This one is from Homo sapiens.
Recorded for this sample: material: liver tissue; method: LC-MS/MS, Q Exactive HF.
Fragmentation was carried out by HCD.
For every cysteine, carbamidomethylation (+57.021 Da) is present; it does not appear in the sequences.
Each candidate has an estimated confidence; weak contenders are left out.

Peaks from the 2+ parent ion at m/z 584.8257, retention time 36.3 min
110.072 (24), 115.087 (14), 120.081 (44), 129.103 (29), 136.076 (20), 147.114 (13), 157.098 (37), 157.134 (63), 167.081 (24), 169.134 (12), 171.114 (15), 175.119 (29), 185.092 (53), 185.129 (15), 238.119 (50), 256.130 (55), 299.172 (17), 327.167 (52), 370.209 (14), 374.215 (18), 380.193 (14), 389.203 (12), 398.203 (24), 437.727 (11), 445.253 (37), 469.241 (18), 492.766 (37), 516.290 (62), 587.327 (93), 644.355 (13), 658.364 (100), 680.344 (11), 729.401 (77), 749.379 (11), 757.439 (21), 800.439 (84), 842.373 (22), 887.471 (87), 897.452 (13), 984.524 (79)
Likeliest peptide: AIPSAAAAAAAAGR
Posterior probability: 0.99
Mods: none
Chemical formula: C49H85N17O16
Calculated mass: 1167.6360 Da
Precursor mass error: +0.7 ppm
Bonds covered: 10 of 13
Measured neutral mass: 1167.637 Da
Order taken from the database: A1-I2, A11-G13
Explained peaks: internal PS-CO at 157.098, a2 at 157.134, internal PS-H2O at 167.081, y1 at 175.119, internal PS at 185.092, b2 at 185.129, internal PSA-H2O at 238.119, internal PSA at 256.130, internal PSAA at 327.167, y4 at 374.215, internal PSAAA at 398.203, y5 at 445.253, internal PSAAAA at 469.241, y12 2+ at 492.766, y6 at 516.290, y7 at 587.327, y8 at 658.364, y9 at 729.401, y10 at 800.439, y11 at 887.471, y12 at 984.524